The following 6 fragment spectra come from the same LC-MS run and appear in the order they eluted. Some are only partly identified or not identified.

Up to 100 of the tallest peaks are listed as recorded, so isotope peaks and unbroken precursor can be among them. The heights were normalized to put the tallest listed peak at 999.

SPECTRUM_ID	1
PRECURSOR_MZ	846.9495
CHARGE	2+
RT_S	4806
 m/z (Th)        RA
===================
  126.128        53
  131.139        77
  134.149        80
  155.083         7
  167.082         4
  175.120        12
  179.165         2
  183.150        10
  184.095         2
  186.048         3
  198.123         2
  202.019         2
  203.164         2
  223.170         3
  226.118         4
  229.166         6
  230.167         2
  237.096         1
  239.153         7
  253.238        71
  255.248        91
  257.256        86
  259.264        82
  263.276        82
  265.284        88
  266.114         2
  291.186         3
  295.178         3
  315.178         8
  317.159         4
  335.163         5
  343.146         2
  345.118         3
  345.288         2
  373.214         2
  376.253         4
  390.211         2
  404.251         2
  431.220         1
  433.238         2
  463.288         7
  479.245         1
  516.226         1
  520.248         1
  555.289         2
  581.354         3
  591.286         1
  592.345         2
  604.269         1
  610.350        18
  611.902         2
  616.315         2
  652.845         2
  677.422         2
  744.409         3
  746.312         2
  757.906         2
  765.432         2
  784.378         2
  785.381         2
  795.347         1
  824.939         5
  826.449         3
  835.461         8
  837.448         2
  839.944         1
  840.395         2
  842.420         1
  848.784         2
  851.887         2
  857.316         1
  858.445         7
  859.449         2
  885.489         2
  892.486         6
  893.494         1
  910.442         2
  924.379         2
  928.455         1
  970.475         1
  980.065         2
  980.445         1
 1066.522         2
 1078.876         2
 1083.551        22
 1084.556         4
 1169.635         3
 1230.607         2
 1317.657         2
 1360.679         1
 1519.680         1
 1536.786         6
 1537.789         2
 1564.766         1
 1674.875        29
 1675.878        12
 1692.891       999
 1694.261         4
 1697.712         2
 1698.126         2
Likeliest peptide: [TMTpro]-ASFPQGPINSTNR (prob. 0.60)
Identified fragments: 1692.891 = prec, 134.149 = tag reporter, 131.139 = tag reporter, 126.128 = tag reporter, 1083.551 = y10, 610.350 = b3, 175.120 = y1, 835.461 = b5, 858.445 = y8, 463.288 = b2, 892.486 = b6, 376.253 = b1, 1084.556 = y10+i, 1230.607 = y11, 390.211 = y3, 1317.657 = y12, 592.345 = b3-H2O, 859.449 = y8+i, 1066.522 = y10-NH3, 591.286 = y5, 893.494 = b6+i

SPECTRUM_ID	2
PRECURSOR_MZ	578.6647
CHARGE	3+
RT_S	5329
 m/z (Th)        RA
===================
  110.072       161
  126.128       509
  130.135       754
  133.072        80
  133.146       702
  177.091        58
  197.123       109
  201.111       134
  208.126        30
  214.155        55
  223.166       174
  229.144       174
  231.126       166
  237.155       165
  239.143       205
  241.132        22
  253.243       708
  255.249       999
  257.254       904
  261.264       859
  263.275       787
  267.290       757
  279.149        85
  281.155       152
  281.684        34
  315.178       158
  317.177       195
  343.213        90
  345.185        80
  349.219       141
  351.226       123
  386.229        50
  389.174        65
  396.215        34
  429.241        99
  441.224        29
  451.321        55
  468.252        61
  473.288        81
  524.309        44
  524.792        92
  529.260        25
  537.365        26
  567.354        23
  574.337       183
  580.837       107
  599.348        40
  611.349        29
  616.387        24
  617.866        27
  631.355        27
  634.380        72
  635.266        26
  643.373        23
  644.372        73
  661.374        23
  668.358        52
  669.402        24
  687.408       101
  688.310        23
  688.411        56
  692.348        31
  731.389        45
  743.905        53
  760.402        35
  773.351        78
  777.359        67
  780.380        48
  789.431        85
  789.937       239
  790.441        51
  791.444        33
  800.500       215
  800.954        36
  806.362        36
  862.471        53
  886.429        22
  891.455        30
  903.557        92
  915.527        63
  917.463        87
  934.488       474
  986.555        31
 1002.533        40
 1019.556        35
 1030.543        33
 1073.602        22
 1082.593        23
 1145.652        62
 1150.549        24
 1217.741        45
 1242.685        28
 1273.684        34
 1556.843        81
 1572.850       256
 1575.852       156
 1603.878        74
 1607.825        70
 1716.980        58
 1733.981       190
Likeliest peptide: [TMTpro]-REASADLLTQIGR (prob. 0.90)
Identified fragments: 130.135 = tag reporter, 133.146 = tag reporter, 126.128 = tag reporter, 934.488 = b6, 800.500 = y7, 1733.981 = prec, 574.337 = y5, 580.837 = b8^2, 687.408 = y6, 917.463 = b6-NH3, 473.288 = y4, 644.372 = b3-NH3, 915.527 = y8, 688.411 = y6+i, 731.389 = b4-NH3, 1273.684 = y12, 1030.543 = b7-NH3, 986.555 = y9, 631.355 = b9^2, 669.402 = y6-H2O, 643.373 = b3-H2O, 1073.602 = y10

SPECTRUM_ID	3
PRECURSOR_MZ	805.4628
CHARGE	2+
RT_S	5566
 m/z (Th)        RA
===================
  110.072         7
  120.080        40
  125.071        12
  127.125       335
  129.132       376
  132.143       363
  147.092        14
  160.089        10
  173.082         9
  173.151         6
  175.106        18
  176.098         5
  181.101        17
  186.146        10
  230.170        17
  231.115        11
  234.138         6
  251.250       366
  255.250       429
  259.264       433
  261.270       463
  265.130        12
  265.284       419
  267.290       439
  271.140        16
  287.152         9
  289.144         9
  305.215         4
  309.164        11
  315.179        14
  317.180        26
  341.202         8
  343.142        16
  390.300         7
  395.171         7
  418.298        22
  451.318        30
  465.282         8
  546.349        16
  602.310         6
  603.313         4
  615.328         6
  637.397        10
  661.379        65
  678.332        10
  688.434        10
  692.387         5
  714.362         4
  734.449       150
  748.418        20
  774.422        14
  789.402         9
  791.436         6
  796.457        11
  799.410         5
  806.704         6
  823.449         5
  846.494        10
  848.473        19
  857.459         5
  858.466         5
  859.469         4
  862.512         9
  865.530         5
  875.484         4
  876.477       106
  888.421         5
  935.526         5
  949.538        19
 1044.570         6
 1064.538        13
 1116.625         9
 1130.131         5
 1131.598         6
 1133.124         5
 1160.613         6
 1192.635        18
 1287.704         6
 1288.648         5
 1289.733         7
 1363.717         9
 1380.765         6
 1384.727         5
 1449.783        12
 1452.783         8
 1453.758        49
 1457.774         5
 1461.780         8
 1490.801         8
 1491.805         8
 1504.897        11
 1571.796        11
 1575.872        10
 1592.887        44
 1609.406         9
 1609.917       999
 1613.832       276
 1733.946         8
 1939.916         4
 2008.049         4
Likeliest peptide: [TMTpro]-LQDSQPWK[TMTpro] (prob. 0.90)
Identified fragments: 1609.917 = prec, 129.132 = tag reporter, 132.143 = tag reporter, 127.125 = tag reporter, 734.449 = y3, 876.477 = b5, 661.379 = b3, 451.318 = y1, 418.298 = b1, 748.418 = b4, 848.473 = a5, 949.538 = y5, 1192.635 = y7, 546.349 = b2, 796.457 = prec-H2O^2, 637.397 = y2, 862.512 = y4, 390.300 = a1, 858.466 = b5-H2O, 305.215 = tag ion, 859.469 = b5-H2O+i

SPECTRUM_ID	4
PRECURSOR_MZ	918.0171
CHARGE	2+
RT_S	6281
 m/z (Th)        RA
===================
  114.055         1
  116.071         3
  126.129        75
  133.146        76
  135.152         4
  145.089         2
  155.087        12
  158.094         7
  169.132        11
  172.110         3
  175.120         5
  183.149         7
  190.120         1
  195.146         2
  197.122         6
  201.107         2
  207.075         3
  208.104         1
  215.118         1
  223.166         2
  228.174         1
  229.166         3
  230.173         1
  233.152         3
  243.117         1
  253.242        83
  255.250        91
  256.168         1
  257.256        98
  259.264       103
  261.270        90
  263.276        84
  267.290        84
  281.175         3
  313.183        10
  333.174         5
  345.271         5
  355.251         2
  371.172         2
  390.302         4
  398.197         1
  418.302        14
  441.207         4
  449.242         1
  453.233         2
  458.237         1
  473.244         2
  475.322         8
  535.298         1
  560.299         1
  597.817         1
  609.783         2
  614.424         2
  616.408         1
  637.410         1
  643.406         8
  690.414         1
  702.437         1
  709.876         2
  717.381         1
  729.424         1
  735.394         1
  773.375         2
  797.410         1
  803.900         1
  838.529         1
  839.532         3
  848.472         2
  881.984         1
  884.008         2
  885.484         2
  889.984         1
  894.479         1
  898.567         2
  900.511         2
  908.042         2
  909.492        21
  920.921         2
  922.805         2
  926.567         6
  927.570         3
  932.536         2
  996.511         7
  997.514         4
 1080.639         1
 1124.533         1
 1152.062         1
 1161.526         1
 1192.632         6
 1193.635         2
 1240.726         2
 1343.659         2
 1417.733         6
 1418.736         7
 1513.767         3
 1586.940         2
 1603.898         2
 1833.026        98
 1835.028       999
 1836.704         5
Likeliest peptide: [TMTpro]-LGPAPVSPGPLSPEGR (prob. 0.60)
Identified fragments: 1835.028 = prec, 133.146 = tag reporter, 126.129 = tag reporter, 909.492 = y9, 418.302 = b1, 643.406 = b4, 475.322 = b2, 996.511 = y10, 158.094 = y1-NH3, 1418.736 = y15+i, 1192.632 = y12, 1417.733 = y15, 926.567 = b7, 175.120 = y1, 135.152 = tag reporter, 390.302 = a1, 441.207 = y4-NH3, 997.514 = y10+i, 839.532 = b6, 927.570 = b7+i, 898.567 = a7, 1603.898 = b14, 1193.635 = y12+i, 215.118 = y2-NH3, 398.197 = y8-NH3^2, 458.237 = y4, 1080.639 = b9

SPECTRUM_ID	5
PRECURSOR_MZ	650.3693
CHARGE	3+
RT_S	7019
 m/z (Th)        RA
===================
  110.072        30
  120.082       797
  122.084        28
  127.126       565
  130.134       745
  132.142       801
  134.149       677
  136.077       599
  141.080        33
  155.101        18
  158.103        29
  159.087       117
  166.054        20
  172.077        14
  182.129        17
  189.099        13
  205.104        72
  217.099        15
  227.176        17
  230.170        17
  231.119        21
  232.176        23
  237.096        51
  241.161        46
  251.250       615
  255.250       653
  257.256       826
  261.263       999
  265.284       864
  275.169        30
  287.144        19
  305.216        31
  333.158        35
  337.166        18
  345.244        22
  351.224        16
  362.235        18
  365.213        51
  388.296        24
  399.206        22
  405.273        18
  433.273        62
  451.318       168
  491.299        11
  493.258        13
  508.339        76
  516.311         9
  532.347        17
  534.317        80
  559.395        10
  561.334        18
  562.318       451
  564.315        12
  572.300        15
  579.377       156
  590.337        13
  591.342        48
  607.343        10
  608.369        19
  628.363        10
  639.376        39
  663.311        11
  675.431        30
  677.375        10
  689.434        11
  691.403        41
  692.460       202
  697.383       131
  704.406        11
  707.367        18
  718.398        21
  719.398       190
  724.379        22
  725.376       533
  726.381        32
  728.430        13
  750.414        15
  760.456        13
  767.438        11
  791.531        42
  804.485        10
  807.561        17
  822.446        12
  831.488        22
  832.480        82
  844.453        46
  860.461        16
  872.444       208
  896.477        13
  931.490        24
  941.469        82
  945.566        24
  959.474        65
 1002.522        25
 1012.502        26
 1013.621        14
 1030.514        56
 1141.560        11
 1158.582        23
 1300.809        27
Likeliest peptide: [TMTpro]-GAEYFSAQVLQK[TMTpro] (prob. 0.99)
Identified fragments: 132.142 = tag reporter, 120.082 = imm(F), 130.134 = tag reporter, 134.149 = tag reporter, 136.077 = imm(Y), 127.126 = tag reporter, 725.376 = b4, 562.318 = b3, 872.444 = b5, 692.460 = y3, 451.318 = y1, 579.377 = y2, 697.383 = a4, 941.469 = b6-H2O, 534.317 = a3, 959.474 = b6, 433.273 = b2, 1030.514 = b7, 844.453 = a5, 791.531 = y4, 726.381 = b4+i, 305.216 = tag ion, 675.431 = y3-NH3, 1012.502 = b7-H2O, 1002.522 = a7, 1158.582 = b8, 362.235 = b1, 707.367 = b4-H2O, 405.273 = a2

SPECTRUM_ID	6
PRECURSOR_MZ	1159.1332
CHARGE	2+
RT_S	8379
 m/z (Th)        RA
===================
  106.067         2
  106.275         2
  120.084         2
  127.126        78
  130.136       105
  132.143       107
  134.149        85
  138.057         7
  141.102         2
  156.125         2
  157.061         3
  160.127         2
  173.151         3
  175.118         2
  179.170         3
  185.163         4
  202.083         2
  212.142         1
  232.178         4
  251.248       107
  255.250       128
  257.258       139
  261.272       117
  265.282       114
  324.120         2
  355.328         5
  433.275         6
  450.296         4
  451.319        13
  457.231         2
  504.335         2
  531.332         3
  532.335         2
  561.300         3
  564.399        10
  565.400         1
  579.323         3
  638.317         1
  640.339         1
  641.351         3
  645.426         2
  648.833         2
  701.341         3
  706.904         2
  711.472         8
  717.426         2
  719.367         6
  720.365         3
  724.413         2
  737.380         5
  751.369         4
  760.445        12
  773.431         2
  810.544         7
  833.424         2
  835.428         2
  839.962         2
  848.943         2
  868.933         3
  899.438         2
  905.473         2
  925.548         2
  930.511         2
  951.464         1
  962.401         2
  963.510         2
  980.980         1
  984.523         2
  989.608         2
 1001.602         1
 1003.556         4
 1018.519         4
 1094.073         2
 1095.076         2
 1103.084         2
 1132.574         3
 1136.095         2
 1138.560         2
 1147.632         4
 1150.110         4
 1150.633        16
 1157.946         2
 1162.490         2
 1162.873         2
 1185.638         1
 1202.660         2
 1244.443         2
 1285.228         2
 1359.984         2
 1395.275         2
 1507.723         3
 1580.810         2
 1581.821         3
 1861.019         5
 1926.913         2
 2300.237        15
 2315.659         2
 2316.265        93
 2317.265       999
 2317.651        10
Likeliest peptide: [TMTpro]-QVLDGNSNPYDVFLK[TMTpro] (prob. 0.60)
Identified fragments: 2317.265 = prec, 132.143 = tag reporter, 130.136 = tag reporter, 134.149 = tag reporter, 127.126 = tag reporter, 1150.633 = prec-NH3^2, 451.319 = y1, 760.445 = b4, 564.399 = y2, 711.472 = y3, 810.544 = y4, 433.275 = b1, 1150.110 = prec-H2O^2, 641.351 = y8-H2O^2, 1507.723 = b11, 1132.574 = b8, 645.426 = b3, 565.400 = y2+i

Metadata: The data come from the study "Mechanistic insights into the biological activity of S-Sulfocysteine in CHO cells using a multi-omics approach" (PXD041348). The origin of the sample is Cricetulus griseus. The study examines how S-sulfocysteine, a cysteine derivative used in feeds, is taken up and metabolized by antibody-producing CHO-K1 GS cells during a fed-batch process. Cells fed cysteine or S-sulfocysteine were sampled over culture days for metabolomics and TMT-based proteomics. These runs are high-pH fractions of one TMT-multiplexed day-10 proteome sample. Recorded for this sample: run type: fraction series; strain: CHO-K1 GS; material: cells; extract: tryptic peptides, high pH reversed-phase fraction; fraction: fraction 3. Proteins were digested with trypsin. Instrument: timsTOF Pro.